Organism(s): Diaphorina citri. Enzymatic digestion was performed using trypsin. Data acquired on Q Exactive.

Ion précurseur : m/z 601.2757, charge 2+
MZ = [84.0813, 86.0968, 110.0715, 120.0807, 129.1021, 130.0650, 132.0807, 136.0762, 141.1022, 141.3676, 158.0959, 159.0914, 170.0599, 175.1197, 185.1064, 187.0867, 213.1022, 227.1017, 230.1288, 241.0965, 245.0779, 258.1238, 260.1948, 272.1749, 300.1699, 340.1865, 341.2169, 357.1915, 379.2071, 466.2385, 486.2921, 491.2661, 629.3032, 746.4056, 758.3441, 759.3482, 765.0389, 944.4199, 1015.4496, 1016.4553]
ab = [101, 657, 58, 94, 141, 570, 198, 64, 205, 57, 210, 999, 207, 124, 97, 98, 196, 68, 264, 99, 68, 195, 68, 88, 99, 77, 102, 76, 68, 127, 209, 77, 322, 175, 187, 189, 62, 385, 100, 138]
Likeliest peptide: WAWEYSGFR
Assignment confidence: confident, 99%
PTMs: none; Chemical formula: C59H72N14O14; Monoisotopic mass: 1200.5352 Da; Backbone bonds with an ion: 7 of 8; Precursor neutral mass: 1200.537 Da; Order taken from the database: G7-F8
Fragment ions: y1 at 175.1197, y3 at 379.2071, y4 at 466.2385, y5 at 629.3032, y6 at 758.3441, y7 at 944.4199, y8 at 1015.4496, b2 at 258.1238, a2 at 230.1288, imm. F at 120.0807, imm. Y at 136.0762, imm. W at 159.0914